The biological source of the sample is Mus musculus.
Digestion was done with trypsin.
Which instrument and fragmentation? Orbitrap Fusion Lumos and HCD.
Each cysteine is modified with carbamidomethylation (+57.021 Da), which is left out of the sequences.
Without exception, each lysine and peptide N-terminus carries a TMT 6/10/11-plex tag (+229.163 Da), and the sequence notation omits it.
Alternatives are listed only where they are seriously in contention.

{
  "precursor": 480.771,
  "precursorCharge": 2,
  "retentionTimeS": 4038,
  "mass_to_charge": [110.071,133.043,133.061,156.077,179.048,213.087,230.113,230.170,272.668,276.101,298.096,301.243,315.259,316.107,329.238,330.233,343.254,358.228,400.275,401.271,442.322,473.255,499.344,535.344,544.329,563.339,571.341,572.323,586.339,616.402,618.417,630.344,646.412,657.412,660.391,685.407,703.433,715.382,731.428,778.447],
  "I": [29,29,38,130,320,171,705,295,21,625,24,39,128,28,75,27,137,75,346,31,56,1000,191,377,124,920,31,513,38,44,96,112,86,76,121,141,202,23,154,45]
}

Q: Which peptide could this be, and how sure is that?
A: IGYPAPN (secure)

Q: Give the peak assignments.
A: 133.061 y1 | 213.087 y2-NH3 | 230.113 y2 | 230.170 cleaved tag | 315.259 a1 | 343.254 b1 | 400.275 b2 | 535.344 a3 | 563.339 b3 | 660.391 b4 | 703.433 a5 | 731.428 b5

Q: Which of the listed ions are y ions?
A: y1 and y2.

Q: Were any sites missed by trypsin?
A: Count: 0.

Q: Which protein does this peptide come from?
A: Peroxiredoxin-1 (Prdx1, P35700), residues 8 to 14.